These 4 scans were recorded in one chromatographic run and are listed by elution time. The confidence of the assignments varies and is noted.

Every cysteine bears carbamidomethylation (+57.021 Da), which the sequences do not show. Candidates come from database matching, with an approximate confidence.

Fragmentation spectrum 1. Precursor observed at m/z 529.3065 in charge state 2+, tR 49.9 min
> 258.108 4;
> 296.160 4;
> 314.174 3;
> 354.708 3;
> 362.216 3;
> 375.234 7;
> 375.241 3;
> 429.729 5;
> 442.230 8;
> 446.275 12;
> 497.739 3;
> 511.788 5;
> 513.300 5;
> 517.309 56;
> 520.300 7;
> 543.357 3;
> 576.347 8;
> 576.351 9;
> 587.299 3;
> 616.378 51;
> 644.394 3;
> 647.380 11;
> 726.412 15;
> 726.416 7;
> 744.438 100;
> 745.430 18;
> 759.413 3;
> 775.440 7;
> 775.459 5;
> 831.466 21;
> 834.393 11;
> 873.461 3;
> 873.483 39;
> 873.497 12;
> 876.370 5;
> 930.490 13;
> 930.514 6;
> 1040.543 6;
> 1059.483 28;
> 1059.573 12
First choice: ALEQVAALSR
Reliability: very high, 99%
Monoisotopic mass: 1056.5928 Da
Marked peaks: EQ internal (258.11), b3-18 (296.16), b3 (314.17), y3 (375.23), b4 (442.23), y4 (446.28), y5 (517.31), precursor-18^2 (520.30), y6 (616.38), y7-18 (726.42), y7 (744.44), y8 (873.48)

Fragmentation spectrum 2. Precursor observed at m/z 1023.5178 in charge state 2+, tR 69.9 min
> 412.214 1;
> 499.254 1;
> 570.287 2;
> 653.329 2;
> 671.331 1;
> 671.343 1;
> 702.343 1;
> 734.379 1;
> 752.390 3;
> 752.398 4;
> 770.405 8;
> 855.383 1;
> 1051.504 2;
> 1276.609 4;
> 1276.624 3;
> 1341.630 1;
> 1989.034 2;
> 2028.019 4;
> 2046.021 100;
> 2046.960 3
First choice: GPGSLSATVPQPVTYEWEK
Reliability: high, 90%
Monoisotopic mass: 2045.0106 Da
Marked peaks: b5 (412.21), b6 (499.25), b7 (570.29), b8-18 (653.33), b8 (671.33), b9-18 (752.39), b9 (770.41), y6 (855.38), y8 (1051.50), y10 (1276.62), y18 (1989.03), precursor (2046.02)

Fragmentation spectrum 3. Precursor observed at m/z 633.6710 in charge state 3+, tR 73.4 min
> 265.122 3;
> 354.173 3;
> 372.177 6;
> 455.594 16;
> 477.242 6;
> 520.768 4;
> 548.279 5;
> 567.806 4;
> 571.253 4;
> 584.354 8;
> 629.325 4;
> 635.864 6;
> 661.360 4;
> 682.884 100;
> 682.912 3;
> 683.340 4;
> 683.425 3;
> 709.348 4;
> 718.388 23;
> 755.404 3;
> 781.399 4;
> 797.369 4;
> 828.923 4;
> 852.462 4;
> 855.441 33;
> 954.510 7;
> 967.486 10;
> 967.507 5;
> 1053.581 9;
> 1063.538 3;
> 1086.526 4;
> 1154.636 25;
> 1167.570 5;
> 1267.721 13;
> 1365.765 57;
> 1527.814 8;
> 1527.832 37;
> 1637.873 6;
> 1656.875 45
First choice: ELEYPLTVVHGLANSTR
Reliability: very high, 99%
Monoisotopic mass: 1897.9898 Da
Marked peaks: b3-18 (354.17), b3 (372.18), y4 (477.24), y5 (548.28), y6 (661.36), y13^2 (682.88), y7 (718.39), y14-18^2 (755.40), y8 (855.44), y9 (954.51), y10 (1053.58), y11 (1154.64), y12 (1267.72), y14 (1527.83), y15 (1656.88)

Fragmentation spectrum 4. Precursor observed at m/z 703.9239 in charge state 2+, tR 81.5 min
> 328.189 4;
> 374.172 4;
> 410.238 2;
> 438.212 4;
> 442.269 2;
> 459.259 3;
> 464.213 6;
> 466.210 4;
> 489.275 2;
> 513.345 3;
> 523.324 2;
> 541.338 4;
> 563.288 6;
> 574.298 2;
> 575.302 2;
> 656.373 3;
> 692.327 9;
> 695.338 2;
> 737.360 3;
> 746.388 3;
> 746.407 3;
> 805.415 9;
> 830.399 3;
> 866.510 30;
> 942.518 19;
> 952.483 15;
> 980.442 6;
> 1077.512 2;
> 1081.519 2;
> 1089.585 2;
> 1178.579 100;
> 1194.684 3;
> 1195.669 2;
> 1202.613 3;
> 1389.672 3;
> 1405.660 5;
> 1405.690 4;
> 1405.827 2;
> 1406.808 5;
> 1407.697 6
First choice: LVASGLPLPLDGVR
Reliability: low, 60%
Lower-ranked matches: something unlisted [low, 40%]
Marked peaks: b5-18 (410.24), b6-18 (523.32), b6 (541.34), y6 (656.37), y8 (866.51), y12 (1194.68)
Probably mixed in: DLPEFIEVDMAK (2+), giving y5 (563.29), y6 (692.33), y7 (805.42), y8 (952.48), y9 (1081.52), y10 (1178.58)

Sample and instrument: Septimatrevirus and Pbunavirus phages were isolated and characterized for host range against carbapenem-resistant Pseudomonas aeruginosa, cytotoxicity and cocktail stability. Proteomics was used to characterize a purified phage preparation (virion proteins); a single run is deposited. Cleavage enzyme: trypsin. Tandem mass spectra were obtained on timsTOF HT.